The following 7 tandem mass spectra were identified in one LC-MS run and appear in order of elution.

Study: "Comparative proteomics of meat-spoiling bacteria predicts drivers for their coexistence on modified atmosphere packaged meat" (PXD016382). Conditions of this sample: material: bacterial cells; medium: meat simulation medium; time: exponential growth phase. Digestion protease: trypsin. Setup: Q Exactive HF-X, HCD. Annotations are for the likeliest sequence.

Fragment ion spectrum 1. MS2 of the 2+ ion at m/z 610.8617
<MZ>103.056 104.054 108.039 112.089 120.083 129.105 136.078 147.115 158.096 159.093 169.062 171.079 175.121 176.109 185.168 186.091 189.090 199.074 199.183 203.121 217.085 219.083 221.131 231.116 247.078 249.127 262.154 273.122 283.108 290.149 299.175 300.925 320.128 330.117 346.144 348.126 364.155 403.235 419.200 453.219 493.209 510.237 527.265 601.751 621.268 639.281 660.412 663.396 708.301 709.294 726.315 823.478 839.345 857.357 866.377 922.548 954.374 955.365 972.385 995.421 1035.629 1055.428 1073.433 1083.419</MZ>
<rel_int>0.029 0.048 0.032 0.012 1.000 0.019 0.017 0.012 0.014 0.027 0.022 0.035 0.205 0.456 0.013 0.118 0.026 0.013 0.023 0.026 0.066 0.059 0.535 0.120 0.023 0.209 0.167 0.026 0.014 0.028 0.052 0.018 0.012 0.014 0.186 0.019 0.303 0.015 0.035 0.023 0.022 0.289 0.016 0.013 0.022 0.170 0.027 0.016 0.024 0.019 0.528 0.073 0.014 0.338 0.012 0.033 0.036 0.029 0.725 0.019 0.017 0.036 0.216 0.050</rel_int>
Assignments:
147.115  y_1
660.412  y_7
823.478  y_8
922.548  y_9
1035.629  y_10
186.091  b_2
299.175  b_3
129.105  y_1-H2O
403.235  y_8-H2O^2
169.062  b_2-NH3
158.096  a_2
136.078  immonium Y
Match: GQLVYGTLGGKK
Assignment confidence: highly likely
Mods: none; Chemical formula: C55H93N15O16; Neutral mass: 1219.709 Da
Apparently also in the isolation window: FTDMSEGYDR, 2+, precursor 610.76. Ions: y_1 175.121, b_2 249.127, y_2 290.149, b_3 364.155, y_4 510.237, y_5 639.281, y_6 726.315, y_7 857.357, y_8 972.385, y_9 1073.433

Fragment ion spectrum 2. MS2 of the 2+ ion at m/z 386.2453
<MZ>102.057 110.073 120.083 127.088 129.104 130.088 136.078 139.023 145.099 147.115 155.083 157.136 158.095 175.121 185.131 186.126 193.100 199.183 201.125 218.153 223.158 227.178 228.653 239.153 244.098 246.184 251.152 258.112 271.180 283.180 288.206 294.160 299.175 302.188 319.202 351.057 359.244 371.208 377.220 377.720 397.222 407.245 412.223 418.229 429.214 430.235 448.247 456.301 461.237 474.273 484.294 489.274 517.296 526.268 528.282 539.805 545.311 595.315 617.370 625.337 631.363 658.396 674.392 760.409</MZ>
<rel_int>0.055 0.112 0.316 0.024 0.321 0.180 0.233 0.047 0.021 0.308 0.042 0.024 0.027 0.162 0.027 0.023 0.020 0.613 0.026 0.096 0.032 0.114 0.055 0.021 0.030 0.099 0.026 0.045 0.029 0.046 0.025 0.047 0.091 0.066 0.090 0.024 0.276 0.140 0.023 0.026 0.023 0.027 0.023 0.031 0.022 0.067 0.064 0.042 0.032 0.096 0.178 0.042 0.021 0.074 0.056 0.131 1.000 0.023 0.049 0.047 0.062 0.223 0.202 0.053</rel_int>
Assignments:
175.121  y_1
288.206  y_2
359.244  y_3
474.273  y_4
545.311  y_5
658.396  y_6
227.178  b_2
158.095  y_1-NH3
271.180  y_2-NH3
528.282  y_5-NH3
199.183  a_2
157.136  internal IA-CO
185.131  internal IA
258.112  internal ADA
Match: IIADAIR
Assignment confidence: almost certain
Mods: none; Chemical formula: C34H62N10O10; Neutral mass: 770.476 Da

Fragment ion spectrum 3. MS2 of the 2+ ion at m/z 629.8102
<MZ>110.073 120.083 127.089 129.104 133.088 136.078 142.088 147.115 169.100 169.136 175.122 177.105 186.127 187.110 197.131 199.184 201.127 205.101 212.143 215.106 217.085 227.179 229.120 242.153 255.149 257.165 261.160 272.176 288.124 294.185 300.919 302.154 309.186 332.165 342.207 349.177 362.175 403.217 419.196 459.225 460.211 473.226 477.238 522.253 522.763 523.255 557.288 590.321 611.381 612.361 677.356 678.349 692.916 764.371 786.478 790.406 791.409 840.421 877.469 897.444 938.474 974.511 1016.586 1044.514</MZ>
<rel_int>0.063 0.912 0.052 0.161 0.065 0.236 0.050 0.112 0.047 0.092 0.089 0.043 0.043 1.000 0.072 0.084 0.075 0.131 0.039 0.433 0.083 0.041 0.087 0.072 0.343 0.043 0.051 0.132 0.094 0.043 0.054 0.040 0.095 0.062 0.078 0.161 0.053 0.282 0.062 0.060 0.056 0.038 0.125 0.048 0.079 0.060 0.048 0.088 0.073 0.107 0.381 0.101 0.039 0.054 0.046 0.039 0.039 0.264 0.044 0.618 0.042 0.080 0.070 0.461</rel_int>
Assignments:
147.115  y_1
349.177  y_3
477.238  y_4
590.321  y_5
677.356  y_6
840.421  y_7
897.444  y_8
1044.514  y_9
522.763  y_9^2
215.106  b_2
362.175  b_3
419.196  b_4
129.104  y_1-H2O
459.225  y_4-H2O
460.211  y_4-NH3
764.371  b_7-H2O
187.110  a_2
177.105  internal FG-CO
201.127  internal SL
205.101  internal FG
242.153  internal LQ
120.083  immonium F
136.078  immonium Y
Match: DVFGYSLQSDK
Assignment confidence: almost certain
Mods: none; Chemical formula: C56H83N13O20; Neutral mass: 1257.606 Da

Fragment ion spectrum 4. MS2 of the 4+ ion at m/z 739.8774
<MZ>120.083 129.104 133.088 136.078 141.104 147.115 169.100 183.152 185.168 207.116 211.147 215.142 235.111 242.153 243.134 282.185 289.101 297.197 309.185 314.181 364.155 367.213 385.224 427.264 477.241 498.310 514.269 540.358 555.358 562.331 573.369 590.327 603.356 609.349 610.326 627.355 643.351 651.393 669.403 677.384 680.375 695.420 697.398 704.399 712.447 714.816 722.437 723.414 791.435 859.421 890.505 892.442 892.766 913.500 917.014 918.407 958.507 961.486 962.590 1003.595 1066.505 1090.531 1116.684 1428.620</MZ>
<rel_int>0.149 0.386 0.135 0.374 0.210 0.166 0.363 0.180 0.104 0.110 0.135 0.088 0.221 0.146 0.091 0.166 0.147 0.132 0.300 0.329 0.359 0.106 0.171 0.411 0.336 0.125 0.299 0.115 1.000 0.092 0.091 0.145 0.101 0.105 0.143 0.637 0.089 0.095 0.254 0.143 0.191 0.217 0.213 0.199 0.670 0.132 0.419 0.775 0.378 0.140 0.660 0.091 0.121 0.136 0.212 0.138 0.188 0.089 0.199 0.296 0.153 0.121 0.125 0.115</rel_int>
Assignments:
147.115  y_1
1428.620  y_11
714.816  y_11^2
918.407  y_14^2
1066.505  y_17^2
859.421  y_21^3
892.442  y_22^3
169.100  b_2
282.185  b_3
913.500  b_17^2
129.104  y_1-H2O
141.104  a_2
120.083  immonium F
136.078  immonium Y
Match: APIVTTIEPAKPFYPAEDYHQDYYK
Assignment confidence: highly likely
Mods: none; Chemical formula: C140H198N30O41; Neutral mass: 2955.480 Da
Apparently also in the isolation window: YAELIVSTGVNVSK, 2+, precursor 740.42. Ions: b_2 235.111, b_3 364.155, b_4 477.241, b_5 590.327, y_6 603.356, y_7 704.399, y_8 791.435, y_9 890.505, y_10 1003.595, y_11 1116.684

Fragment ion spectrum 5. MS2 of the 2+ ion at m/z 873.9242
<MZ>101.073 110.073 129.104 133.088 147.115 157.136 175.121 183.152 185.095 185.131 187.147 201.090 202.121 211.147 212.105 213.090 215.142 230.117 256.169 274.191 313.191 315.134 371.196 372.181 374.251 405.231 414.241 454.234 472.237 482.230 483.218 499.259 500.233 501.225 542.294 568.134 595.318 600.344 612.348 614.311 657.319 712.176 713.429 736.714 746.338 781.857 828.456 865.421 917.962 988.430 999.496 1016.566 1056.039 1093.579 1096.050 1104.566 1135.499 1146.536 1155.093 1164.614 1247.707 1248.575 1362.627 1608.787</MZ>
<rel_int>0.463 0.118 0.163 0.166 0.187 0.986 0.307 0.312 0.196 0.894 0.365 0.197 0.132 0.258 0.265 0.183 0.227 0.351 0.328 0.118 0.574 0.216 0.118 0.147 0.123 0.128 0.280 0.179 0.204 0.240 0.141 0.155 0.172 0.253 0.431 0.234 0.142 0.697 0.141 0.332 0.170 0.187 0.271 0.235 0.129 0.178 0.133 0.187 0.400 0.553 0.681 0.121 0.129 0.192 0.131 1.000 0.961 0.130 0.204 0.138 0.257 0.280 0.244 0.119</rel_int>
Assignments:
175.121  y_1
274.191  y_2
405.231  y_3
542.294  y_4
657.319  y_5
988.430  y_8
1135.499  y_9
1248.575  y_10
1362.627  y_11
746.338  y_12^2
781.857  y_13^2
185.131  b_2
256.169  b_3
499.259  b_5
612.348  b_6
482.230  b_5-NH3
595.318  b_6-NH3
157.136  a_2
315.134  internal AEN
110.073  immonium H
Match: ALAENLFDSEDHMVR
Assignment confidence: almost certain
Mods: none; Chemical formula: C74H115N21O26S; Neutral mass: 1745.834 Da

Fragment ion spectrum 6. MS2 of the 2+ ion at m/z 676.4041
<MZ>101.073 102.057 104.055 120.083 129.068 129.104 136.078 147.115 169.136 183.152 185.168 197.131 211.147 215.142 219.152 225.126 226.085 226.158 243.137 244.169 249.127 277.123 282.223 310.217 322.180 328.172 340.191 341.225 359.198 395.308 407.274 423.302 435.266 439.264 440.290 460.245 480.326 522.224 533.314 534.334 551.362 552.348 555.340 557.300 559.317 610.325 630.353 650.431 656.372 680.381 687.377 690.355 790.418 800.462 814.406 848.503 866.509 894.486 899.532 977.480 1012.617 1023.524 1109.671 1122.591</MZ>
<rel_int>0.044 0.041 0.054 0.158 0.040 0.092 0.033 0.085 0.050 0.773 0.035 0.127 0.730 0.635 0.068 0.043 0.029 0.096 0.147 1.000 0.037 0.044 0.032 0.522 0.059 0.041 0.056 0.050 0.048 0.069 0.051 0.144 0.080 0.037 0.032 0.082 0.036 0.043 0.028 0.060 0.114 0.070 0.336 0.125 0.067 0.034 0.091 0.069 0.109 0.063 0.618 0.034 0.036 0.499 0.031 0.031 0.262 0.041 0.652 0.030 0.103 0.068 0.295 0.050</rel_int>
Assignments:
147.115  y_1
244.169  y_2
359.198  y_3
460.245  y_4
559.317  y_5
630.353  y_6
687.377  y_7
800.462  y_8
899.532  y_9
1012.617  y_10
1109.671  y_11
555.340  y_11^2
243.137  b_2
340.191  b_3
552.348  b_5
129.104  y_1-H2O
226.158  y_2-H2O
225.126  b_2-H2O
322.180  b_3-H2O
435.266  b_4-H2O
534.334  b_5-H2O
102.057  a_1
215.142  a_2
101.073  internal GA-CO
129.068  internal GA
183.152  internal IP-CO
211.147  internal IP
310.217  internal PIV
341.225  internal VLGA
423.302  internal IPIV
480.326  internal PIVLG
551.362  internal PIVLGA
Match: EIPIVLGAVTDPK
Assignment confidence: almost certain
Mods: none; Chemical formula: C62H106N14O19; Neutral mass: 1350.794 Da

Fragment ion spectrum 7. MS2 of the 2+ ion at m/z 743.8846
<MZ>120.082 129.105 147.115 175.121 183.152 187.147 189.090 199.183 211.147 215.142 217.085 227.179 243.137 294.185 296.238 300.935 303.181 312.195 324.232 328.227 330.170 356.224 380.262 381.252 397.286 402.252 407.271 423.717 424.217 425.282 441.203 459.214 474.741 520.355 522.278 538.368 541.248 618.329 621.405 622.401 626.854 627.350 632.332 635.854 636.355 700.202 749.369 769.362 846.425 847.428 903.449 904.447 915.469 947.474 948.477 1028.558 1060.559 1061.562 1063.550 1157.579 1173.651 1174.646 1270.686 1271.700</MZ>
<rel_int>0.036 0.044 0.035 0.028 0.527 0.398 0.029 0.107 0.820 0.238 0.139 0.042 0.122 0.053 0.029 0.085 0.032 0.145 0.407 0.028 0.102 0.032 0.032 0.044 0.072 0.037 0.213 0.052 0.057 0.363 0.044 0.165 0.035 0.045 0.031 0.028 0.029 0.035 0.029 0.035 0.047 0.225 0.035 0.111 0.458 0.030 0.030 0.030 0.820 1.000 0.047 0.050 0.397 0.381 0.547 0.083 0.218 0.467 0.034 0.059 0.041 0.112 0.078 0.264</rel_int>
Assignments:
147.115  y_1
632.332  y_5
915.469  y_7
1028.558  y_8
1270.686  y_10
217.085  b_2
330.170  b_3
459.214  b_4
129.105  y_1-H2O
441.203  b_4-H2O
189.090  a_2
Match: TDIELPWEQLDK
Assignment confidence: highly likely
Mods: none; Chemical formula: C67H103N15O23; Neutral mass: 1485.755 Da
Apparently also in the isolation window: TLPLLTPMSEVAGR, 2+, precursor 742.92. Ions: y_1 175.121, b_2 215.142, y_3 303.181, b_3 312.195, y_4 402.252, b_4 425.282, b_5 538.368, y_6 618.329, y_7 749.369, y_8 846.425, y_9 947.474, y_10 1060.559, y_11 1173.651